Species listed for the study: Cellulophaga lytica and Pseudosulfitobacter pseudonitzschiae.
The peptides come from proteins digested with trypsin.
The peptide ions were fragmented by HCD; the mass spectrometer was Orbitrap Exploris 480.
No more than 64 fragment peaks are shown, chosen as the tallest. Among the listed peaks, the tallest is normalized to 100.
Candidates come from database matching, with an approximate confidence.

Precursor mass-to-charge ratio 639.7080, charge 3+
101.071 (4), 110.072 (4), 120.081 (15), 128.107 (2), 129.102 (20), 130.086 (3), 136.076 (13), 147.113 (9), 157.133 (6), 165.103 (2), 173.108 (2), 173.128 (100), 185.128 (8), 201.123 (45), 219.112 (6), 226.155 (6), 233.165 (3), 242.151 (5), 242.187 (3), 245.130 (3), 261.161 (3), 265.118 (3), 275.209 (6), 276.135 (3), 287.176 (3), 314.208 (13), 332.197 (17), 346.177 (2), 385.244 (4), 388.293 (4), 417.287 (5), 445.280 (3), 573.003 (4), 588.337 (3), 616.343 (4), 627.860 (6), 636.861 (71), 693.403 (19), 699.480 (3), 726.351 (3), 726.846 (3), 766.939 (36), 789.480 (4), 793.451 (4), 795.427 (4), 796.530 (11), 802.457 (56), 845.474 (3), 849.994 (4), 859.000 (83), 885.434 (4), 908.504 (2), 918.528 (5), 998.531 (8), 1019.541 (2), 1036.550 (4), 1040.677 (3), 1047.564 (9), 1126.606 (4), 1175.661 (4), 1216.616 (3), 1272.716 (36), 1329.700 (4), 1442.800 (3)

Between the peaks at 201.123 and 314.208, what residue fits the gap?
Subtraction gives 113.085, which matches the residue mass of leucine or isoleucine (L/I) (113.084).

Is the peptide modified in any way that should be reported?
No, none to report.

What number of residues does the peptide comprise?
17 residues long.

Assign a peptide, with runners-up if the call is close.
1) SILAFLPKEESNSILKK (0.99)

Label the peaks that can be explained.
y1 147.113; y2 275.209; y3 388.293; y7 789.480; y8 918.528; y9 1047.564; y10 1175.661; y10++ 588.337; y11 1272.716; y11++ 636.861; y12++ 693.403; y13++ 766.939; y14++ 802.457; y15++ 859.000; y15+++ 573.003; b2 201.123; b3 314.208; b4 385.244; b12 1329.700; y1-H2O 129.102; y1-NH3 130.086; y11-H2O++ 627.860; y14-H2O++ 793.451; y15-H2O++ 849.994; a2 173.128; int(LA-CO) 157.133; int(LA) 185.128; int(AF) 219.112; int(PK) 226.155; int(FL-CO) 233.165; int(LK) 242.187; int(FL) 261.161; int(LAF) 332.197; int(ILAF) 445.280; immonium F 120.081